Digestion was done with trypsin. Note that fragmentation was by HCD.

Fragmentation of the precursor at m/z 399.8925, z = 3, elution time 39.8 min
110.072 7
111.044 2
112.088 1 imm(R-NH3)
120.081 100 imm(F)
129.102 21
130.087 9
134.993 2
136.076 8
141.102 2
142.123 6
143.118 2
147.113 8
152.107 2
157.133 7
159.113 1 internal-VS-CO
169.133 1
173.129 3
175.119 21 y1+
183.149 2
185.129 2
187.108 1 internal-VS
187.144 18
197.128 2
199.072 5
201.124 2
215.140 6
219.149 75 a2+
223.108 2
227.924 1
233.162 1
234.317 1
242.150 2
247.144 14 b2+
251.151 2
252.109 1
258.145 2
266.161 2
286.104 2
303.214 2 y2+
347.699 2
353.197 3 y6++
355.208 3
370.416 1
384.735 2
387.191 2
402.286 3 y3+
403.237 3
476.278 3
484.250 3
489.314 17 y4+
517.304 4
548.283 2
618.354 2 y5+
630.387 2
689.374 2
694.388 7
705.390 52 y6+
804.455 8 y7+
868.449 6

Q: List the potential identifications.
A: FVFVSESVKR
Confidence: confident, 99%

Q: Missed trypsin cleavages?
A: 1 in total, after K9.

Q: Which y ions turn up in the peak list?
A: y1, y2, y3, y4, y5, y6 and y7.

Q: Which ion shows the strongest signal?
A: The identity of the m/z 120.081 peak is imm(F): the immonium ion of phenylalanine.

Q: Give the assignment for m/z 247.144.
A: The peak at m/z 247.144 is assigned to b2+, which represents the first 2 residues (FV), charge 1+.